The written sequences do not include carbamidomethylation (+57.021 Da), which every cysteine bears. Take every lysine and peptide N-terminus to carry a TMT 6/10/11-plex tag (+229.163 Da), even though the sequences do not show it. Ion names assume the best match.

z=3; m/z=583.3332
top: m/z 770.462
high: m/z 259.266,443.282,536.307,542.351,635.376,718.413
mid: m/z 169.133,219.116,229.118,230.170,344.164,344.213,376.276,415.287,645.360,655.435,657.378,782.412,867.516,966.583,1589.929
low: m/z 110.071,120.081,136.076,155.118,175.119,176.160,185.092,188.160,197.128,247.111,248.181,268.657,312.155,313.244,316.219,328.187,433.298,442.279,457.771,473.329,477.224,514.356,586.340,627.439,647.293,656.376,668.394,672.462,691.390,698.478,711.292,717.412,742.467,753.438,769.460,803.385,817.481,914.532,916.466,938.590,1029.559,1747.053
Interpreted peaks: 169.133 internal-PV-CO, 197.128 internal-PV, 219.116 internal-VM[+15.9949]-CO, 229.118 internal-ID, 230.170 tag ion, 247.111 internal-VM[+15.9949], 268.657 y2²⁺, 312.155 internal-DPV, 316.219 a1, 328.187 internal-VID, 344.164 internal-PVM[+15.9949], 344.213 b1, 376.276 y1, 415.287 a2, 443.282 b2, 514.356 a3, 536.307 y2, 542.351 b3, 627.439 a4, 635.376 y3, 655.435 b4, 718.413 y4-CH4SO, 742.467 a5, 753.438 b5-NH3, 770.462 b5, 782.412 y4, 817.481 y5-CH4SO, 867.516 b6, 914.532 y6-CH4SO, 938.590 a7, 966.583 b7, 1029.559 y7-CH4SO
Proposed peptides:
1) NVVIDPVM[+15.9949]VCK: 99%
Molecular formula: C71[13C]8H136N16[15N]2O21S2
Error: -0.0 ppm
Bond coverage: 10 of 10
From protein: Pyridoxine kinase (pdxK, P39610)
Measured neutral mass: 1746.978 Da

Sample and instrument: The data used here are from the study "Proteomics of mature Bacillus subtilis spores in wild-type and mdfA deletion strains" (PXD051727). The biological source of the sample is Bacillus subtilis PY79. Sample conditions: strain: PY79; material: mature spores; extract: high pH reversed-phase peptide fraction; fraction: 5. Proteolysis: trypsin. Data were collected on Orbitrap Fusion.